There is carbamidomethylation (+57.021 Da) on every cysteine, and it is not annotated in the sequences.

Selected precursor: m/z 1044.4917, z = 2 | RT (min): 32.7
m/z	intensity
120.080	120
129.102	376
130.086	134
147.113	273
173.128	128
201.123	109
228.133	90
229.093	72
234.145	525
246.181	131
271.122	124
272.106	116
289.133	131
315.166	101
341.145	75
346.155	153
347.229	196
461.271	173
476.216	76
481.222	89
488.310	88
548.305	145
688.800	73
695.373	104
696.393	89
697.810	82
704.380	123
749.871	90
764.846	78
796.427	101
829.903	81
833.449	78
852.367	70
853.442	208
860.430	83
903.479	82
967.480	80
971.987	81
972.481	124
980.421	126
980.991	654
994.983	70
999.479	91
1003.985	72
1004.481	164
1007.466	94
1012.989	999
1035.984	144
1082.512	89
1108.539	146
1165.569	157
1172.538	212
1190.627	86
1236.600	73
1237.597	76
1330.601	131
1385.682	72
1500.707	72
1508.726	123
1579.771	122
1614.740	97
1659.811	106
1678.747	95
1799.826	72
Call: CKGYASNAADFAQSEE[Methyl]VVK
Estimated confidence: 0.80
Close rivals: CKGYASNAADFAQSE[Methyl]EVVK - 0.05
The fragments leave the site open.
Protein's organism: Prevotella intermedia
Matched peaks (best match):
120.080	120	immonium F
129.102	376	y1-H2O
130.086	134	y1-NH3
147.113	273	y1
173.128	128	?
201.123	109	?
228.133	90	?
229.093	72	?
234.145	525	?
246.181	131	y2
271.122	124	b2-H2O
272.106	116	b2-NH3
289.133	131	b2
315.166	101	?
341.145	75	?
346.155	153	b3
347.229	196	?
461.271	173	?
476.216	76	?
481.222	89	?
488.310	88	y4
548.305	145	?
688.800	73	?
695.373	104	?
696.393	89	?
697.810	82	?
704.380	123	y6
749.871	90	?
764.846	78	?
796.427	101	?
829.903	81	?
833.449	78	?
852.367	70	b8
853.442	208	?
860.430	83	?
903.479	82	y8
967.480	80	?
971.987	81	?
972.481	124	?
980.421	126	?
980.991	654	?
994.983	70	?
999.479	91	?
1003.985	72	?
1004.481	164	?
1007.466	94	?
1012.989	999	?
1035.984	144	parent-NH3²⁺
1082.512	89	?
1108.539	146	?
1165.569	157	y10
1172.538	212	?
1190.627	86	?
1236.600	73	y11
1237.597	76	y11+i
1330.601	131	?
1385.682	72	?
1500.707	72	?
1508.726	123	y14
1579.771	122	y15
1614.740	97	?
1659.811	106	?
1678.747	95	?
1799.826	72	y17

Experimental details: The sample analysed here came from Prevotella intermedia ATCC 25611 = DSM 20706. Conditions of this sample: strain: ATCC 25611; medium: brain-heart infusion and tryptic soy broth with hemin, vitamin K and cysteine; time: 24 h growth. Peptides were produced with trypsin as the protease. For these measurements the instrument was Orbitrap Fusion Lumos.